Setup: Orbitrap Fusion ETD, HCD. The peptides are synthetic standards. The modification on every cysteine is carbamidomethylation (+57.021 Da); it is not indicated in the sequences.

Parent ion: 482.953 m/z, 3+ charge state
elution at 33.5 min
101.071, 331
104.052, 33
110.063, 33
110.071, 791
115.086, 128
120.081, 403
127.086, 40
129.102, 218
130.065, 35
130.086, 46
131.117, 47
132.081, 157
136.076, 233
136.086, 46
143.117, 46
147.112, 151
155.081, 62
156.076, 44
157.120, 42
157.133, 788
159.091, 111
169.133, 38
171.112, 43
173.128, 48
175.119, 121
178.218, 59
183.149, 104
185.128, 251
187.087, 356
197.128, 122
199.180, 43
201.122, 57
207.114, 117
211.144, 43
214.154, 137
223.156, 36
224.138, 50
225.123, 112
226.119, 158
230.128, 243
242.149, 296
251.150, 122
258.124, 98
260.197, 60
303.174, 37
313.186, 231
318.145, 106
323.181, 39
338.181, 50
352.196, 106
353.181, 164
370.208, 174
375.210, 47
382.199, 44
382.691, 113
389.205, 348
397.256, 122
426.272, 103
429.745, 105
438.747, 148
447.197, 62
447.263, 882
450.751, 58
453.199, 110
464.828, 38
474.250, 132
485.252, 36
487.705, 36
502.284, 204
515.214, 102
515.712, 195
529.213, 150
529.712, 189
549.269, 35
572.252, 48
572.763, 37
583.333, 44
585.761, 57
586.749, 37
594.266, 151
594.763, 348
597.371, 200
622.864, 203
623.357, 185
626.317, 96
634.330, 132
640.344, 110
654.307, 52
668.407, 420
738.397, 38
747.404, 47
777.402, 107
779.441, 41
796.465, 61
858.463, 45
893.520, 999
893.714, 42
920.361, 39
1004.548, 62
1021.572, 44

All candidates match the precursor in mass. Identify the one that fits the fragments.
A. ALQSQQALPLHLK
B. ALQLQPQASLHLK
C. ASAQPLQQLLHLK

Choice B (ALQLQPQASLHLK). Looking at matched b and y ions, we get 5 for A, 13 for B and 3 for C.

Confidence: 99%
Fragment matches: imm Q 101.07 | imm H 110.07 | y(1)-H2O 129.10 | y(1)-NH3 130.09 | y(1) 147.11 | a(2) 157.13 | int. SL-CO 173.13 | b(2) 185.13 | int. SL 201.12 | int. LQ-CO 214.15 | int. LH-CO 223.16 | int. QP 226.12 | int. LQ 242.15 | int. LH 251.15 | y(2) 260.20 | b(3) 313.19 | int. SLH 338.18 | int. QLQ 370.21 | y(3) 397.26 | b(4) 426.27 | y(8)-NH3++ 438.75 | y(8)++ 447.26 | y(9)-H2O++ 502.28 | y(5) 597.37 | y(11)-H2O++ 622.86 | y(11)-NH3++ 623.36 | int. PQASLH 634.33 | y(6) 668.41 | b(7) 779.44 | y(7) 796.47 | y(8) 893.52 | y(9)-NH3 1004.55 | y(9) 1021.57